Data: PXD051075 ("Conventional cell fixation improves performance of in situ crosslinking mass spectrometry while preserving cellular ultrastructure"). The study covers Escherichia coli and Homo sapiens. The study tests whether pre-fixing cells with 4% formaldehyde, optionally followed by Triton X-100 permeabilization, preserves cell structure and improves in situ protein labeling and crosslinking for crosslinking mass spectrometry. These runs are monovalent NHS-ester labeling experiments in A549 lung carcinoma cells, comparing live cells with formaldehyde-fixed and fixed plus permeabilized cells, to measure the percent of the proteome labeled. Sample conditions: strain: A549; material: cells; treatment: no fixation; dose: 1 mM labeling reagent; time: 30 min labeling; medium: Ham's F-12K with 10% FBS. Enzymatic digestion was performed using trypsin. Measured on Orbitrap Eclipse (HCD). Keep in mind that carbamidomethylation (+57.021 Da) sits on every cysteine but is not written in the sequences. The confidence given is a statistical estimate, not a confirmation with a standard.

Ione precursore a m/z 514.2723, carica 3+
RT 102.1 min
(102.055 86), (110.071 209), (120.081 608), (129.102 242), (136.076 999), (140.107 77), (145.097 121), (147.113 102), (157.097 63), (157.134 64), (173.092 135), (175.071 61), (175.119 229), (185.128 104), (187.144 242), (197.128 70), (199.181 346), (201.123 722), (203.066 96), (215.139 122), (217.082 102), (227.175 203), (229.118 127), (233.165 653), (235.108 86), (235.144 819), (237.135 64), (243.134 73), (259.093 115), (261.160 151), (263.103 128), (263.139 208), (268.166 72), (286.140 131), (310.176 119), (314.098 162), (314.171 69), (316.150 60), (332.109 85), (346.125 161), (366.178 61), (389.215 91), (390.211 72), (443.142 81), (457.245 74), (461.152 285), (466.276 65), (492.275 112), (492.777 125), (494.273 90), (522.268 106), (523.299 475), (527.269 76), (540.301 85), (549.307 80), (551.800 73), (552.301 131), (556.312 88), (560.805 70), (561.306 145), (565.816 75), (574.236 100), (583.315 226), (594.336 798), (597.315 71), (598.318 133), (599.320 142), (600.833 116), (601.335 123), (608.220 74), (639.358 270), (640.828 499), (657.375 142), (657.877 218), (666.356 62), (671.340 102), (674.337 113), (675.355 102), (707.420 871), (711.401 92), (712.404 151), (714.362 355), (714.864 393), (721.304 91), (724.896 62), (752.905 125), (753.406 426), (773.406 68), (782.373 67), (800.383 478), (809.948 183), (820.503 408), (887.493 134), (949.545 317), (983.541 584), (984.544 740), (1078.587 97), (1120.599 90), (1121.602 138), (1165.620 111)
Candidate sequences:
1. IFDSEEILAGYKR (confidence 99%)
Formula: C70H109N17O22; Monoisotopic mass: 1539.7933 Da; Share of listed intensity explained: 41%; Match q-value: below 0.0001; Protein: Asparagine--tRNA ligase, cytoplasmic (NARS1, O43776); Species: Homo sapiens
Peak assignments: imm(E) = 102.055, imm(F) = 120.081, imm(Y) = 136.076, y1 = 175.119, a2 = 233.165, b2 = 261.160, int(DSE-H2O) = 314.098, int(DSE) = 332.109, int(SEE) = 346.125, y10 3+ = 389.215, int(DSEE) = 461.152, y3 = 466.276, y4 = 523.299, y10 2+ = 583.315, y5 = 594.336, y11 2+ = 640.828, y6 = 707.420, y12 2+ = 714.362, y12 2+ 13C = 714.864, b6 = 721.304, y7 = 820.503, y8 = 949.545, y9 = 1078.587, y10 = 1165.620
Likely also present: YVATLGVEVHPLVFHTNR, charge 4, m/z 513.78; its peaks: b2 = 263.139, y3 = 390.211, y4 = 527.269, y5 = 674.337, y6 = 773.406, y8 = 983.541, y9 = 1120.599